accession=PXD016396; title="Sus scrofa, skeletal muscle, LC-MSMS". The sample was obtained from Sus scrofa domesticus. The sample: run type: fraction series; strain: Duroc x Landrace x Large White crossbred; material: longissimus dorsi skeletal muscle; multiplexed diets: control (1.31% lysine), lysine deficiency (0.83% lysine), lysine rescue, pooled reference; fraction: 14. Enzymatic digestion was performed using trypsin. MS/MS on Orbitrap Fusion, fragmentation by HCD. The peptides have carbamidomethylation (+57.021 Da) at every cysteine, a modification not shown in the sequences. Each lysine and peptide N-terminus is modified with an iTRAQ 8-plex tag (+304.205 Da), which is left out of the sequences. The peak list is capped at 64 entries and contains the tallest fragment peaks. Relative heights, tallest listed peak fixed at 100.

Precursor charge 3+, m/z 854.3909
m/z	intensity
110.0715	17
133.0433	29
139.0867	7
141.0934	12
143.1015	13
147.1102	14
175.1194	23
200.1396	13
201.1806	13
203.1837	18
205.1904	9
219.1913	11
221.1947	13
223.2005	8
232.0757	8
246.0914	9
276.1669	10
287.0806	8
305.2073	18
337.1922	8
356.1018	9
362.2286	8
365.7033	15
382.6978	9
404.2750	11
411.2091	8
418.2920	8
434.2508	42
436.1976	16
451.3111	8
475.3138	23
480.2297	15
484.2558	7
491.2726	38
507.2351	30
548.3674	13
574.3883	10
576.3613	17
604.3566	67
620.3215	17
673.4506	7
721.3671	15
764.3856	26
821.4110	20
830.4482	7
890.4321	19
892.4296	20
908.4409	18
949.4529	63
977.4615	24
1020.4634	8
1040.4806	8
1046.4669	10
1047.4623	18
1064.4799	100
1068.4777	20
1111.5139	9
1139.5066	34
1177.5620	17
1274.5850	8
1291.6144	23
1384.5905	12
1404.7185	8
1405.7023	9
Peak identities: 175.1194 is y1; 276.1669 is y2; 436.1976 is y3; 507.2351 is y4; 620.3215 is y5; 721.3671 is y6; 892.4296 is y8; 949.4529 is y9; 1064.4799 is y10; 1177.5620 is y11; 1291.6144 is y12; 434.2508 is b1; 491.2726 is b2; 604.3566 is b3; 764.3856 is b4; 821.4110 is b5; 908.4409 is b6; 1068.4777 is b7; 1139.5066 is b8; 1384.5905 is b10; 1046.4669 is y10-H2O; 1047.4623 is y10-NH3; 1274.5850 is y12-NH3; 890.4321 is b6-H2O; 576.3613 is a3; 1040.4806 is a7; 1111.5139 is a8; 232.0757 is internal CA; 246.0914 is internal MN; 133.0433 is immonium C(cam)
Putative peptide: EGICGSCAMNIN(+0.98)GGNTLACTR [good, 90%]
Chemical formula: C93[13C]7H169N32[15N]O37S4
Theoretical neutral mass: 2560.1445 Da
Error: +2.5 ppm
Intensity explained: 66%
Cleavages seen: 19 of 20
Measured neutral mass: 2560.151 Da
Residues whose order the peaks leave open: G14-N15